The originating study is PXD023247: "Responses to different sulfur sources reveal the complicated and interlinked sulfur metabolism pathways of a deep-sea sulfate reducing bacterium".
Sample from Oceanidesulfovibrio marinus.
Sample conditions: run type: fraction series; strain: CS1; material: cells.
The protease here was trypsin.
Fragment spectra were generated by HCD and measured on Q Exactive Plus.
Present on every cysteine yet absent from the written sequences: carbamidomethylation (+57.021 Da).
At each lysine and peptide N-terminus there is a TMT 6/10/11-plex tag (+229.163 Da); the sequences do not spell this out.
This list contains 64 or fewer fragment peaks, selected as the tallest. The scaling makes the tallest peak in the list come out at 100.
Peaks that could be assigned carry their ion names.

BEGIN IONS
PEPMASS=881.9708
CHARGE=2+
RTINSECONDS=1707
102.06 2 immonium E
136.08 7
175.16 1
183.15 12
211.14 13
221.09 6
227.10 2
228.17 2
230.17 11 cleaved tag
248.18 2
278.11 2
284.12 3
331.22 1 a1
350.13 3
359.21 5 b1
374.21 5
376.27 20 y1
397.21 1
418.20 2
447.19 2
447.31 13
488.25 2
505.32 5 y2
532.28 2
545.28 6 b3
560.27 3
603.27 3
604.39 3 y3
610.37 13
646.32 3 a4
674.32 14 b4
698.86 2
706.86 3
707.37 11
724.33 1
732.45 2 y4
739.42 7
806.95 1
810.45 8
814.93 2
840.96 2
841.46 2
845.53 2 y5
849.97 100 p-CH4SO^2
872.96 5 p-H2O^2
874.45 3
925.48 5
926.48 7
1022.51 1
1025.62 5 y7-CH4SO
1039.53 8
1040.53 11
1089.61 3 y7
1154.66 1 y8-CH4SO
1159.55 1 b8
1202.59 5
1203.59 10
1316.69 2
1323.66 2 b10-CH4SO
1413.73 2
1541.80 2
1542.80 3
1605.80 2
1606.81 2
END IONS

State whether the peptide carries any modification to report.
Yes - oxidation on M6.

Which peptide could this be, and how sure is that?
EGEEPM(ox)LQVEK 99%

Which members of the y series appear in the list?
y1, y2, y3, y4, y5 and y7.

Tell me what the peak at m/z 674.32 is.
At m/z 674.32 the ion is b4, which denotes the first 4 residues (EGEE), charge 1+.